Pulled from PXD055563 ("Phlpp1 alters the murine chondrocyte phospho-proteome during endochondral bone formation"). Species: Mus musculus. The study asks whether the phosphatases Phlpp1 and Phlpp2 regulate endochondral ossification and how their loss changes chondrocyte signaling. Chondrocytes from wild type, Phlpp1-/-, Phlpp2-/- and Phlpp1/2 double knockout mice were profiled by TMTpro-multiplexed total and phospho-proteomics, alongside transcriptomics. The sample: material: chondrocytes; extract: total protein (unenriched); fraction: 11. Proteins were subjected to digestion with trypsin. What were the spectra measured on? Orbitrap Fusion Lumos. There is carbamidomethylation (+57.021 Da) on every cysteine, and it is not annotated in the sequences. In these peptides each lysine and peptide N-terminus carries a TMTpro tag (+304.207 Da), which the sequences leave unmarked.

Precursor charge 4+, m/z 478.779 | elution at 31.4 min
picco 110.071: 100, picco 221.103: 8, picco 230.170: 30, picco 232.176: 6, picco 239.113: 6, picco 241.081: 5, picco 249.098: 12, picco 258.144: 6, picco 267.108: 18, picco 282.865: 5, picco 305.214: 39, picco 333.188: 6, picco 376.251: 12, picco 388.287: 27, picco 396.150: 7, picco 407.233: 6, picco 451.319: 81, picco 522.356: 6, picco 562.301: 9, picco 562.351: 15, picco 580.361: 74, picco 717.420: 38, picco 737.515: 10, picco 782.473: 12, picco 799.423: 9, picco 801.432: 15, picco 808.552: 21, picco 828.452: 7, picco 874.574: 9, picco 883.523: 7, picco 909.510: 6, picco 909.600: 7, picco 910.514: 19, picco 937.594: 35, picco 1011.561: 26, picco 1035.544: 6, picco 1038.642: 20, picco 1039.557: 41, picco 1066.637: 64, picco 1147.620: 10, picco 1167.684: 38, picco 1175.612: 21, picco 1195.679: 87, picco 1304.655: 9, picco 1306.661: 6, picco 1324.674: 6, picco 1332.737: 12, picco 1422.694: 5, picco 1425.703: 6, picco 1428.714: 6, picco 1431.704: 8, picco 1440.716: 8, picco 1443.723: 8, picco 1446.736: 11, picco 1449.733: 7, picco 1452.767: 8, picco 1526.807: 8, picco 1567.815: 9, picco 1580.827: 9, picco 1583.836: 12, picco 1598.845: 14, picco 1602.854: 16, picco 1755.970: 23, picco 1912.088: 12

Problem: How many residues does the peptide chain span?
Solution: 8 residues in total.

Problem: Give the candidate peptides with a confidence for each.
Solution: AKEEEHEK (confidence 99%)

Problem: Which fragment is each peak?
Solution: 451.32 y1; 580.36 y2; 717.42 y3; 376.25 b1; 808.55 b2; 937.59 b3; 1066.64 b4; 1195.68 b5; 1332.74 b6; 562.35 y2-H2O; 828.45 y4-H2O; 909.60 a3; 1038.64 a4; 1167.68 a5; 1912.09 prec; 239.11 internal EH-CO; 249.10 internal EH-H2O; 267.11 internal EH; 396.15 internal EEH; 110.07 immonium H; 305.21 whole tag

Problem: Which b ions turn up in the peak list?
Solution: b1, b2, b3, b4, b5 and b6.

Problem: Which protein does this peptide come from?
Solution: Calpastatin (Cast, P51125), residues 540 to 547.